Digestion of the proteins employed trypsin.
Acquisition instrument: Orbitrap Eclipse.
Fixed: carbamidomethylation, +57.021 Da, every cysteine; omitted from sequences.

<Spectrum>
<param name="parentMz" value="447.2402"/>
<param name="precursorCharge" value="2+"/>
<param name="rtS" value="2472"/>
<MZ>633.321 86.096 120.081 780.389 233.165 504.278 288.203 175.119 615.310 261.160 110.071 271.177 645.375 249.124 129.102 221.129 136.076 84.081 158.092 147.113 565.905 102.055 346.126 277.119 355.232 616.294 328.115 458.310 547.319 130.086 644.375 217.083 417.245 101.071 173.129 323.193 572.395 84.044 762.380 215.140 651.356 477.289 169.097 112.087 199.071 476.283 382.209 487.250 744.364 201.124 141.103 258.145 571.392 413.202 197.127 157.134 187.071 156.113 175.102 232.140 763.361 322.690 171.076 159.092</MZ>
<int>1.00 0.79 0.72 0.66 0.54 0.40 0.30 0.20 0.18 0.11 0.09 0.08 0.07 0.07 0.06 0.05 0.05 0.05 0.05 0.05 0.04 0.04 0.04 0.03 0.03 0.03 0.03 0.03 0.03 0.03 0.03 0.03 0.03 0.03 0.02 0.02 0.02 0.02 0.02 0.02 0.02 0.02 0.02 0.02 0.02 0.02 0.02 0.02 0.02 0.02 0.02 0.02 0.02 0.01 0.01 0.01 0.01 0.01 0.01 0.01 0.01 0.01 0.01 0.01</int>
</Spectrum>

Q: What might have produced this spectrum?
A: LFESEIR (confidence 99%)

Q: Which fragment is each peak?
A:
mz,ion
175.12,y1 +R
288.20,y2 +I
417.25,y3 +E
504.28,y4 +S
633.32,y5 +E
780.39,y6 +F
261.16,b2 +LF
158.09,y1-NH3
271.18,y2-NH3
487.25,y4-NH3
615.31,y5-H2O
616.29,y5-NH3
762.38,y6-H2O
763.36,y6-NH3
233.17,a2
199.07,ES-H2O internal
217.08,ES internal
249.12,FE-CO internal
277.12,FE internal
328.12,ESE-H2O internal
346.13,ESE internal
84.04,immonium E-H2O
86.10,immonium L/I
102.06,immonium E
112.09,immonium R-NH3
120.08,immonium F

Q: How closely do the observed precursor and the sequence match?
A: Theoretical m/z 447.2400; mass error +0.5 ppm.

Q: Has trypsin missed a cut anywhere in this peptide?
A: None.